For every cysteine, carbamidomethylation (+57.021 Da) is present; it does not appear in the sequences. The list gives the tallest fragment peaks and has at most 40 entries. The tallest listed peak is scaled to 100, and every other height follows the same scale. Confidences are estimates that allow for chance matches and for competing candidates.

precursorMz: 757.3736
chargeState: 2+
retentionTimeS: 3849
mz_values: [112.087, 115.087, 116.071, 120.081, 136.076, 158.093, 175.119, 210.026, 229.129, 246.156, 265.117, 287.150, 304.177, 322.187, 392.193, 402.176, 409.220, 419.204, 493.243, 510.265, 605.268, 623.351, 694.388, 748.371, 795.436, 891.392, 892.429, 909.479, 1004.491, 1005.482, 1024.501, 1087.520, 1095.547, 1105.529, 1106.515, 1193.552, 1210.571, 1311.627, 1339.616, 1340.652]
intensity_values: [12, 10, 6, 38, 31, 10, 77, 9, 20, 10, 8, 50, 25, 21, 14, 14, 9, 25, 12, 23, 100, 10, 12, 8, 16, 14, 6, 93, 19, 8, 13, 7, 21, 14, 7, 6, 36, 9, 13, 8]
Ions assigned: 175.12 y1 +R; 246.16 y2 +A; 409.22 y3 +Y; 510.27 y4 +T; 623.35 y5 +I; 694.39 y6 +A; 795.44 y7 +T; 909.48 y8 +N; 1024.50 y9 +D; 1095.55 y10 +A; 1210.57 y11 +D; 304.18 b2 +FR; 419.20 b3 +D; 605.27 b5 +AD; 891.39 b8 +NTA; 1105.53 b10 +IT; 1339.62 b12 +YA; 158.09 y1-NH3; 229.13 y2-NH3; 392.19 y3-NH3; 493.24 y4-NH3; 1193.55 y11-NH3; 287.15 b2-NH3; 402.18 b3-NH3; 1087.52 b10-H2O; 1311.63 a12; 748.37 p-H2O++; 265.12 int. TY; 112.09 Imm-R-NH3; 120.08 Imm-F; 136.08 Imm-Y
Proposed sequence: FRDADNTAITYAR
Conf.: confident, 99%
Close rivals: none close
Mods: none
Molecular formula: C65H100N20O22
Mass error: +0.4 ppm
Intensity explained: 89%
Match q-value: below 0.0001
Measured neutral mass: 1512.733 Da
Order not shown by the fragments: F1-R2

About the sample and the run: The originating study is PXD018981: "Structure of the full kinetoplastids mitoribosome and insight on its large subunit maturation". The study's record names Leishmania tarentolae and Trypanosoma cruzi cruzi. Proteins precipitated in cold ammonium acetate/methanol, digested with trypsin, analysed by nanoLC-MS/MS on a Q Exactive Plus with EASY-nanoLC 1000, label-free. Protease for the digest: trypsin.